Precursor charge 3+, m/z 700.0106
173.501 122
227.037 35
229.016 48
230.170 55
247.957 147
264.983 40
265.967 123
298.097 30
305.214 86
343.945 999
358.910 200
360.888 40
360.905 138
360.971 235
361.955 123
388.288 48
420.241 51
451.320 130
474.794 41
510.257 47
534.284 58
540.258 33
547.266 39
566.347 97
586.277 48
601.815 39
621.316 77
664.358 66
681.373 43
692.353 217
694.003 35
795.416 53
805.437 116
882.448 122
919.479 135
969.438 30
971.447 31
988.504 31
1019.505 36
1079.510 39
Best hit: (+304.21)-DNSALNC(+57.02)HSNDDK(+304.21)
ID confidence: 99%
Molecular formula: C72[13C]14H138N22[15N]4O32S
Backbone bonds with an ion: 12 of 12
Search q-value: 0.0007
Protein match: E3 ubiquitin-protein ligase (Hectd1, D3ZLS5)
Residues whose order the peaks leave open: none
Marked peaks:
| m/z | ion |
|---|---|
| 305.214 | tag ion |
| 420.241 | b1 |
| 451.320 | y1 |
| 510.257 | y6(2+) |
| 534.284 | b2 |
| 566.347 | y2 |
| 621.316 | b3 |
| 664.358 | a4 |
| 681.373 | y3 |
| 692.353 | b4 |
| 694.003 | precursor-H2O(3+) |
| 795.416 | y4 |
| 805.437 | b5 |
| 882.448 | y5 |
| 919.479 | b6 |
| 1019.505 | y6 |
| 1079.510 | b7 |

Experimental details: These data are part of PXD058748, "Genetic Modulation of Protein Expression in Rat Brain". The sample was obtained from Rattus norvegicus. Recorded for this sample: material: whole brain. The digest was prepared with trypsin. Instrument: Orbitrap Fusion; fragmentation: HCD.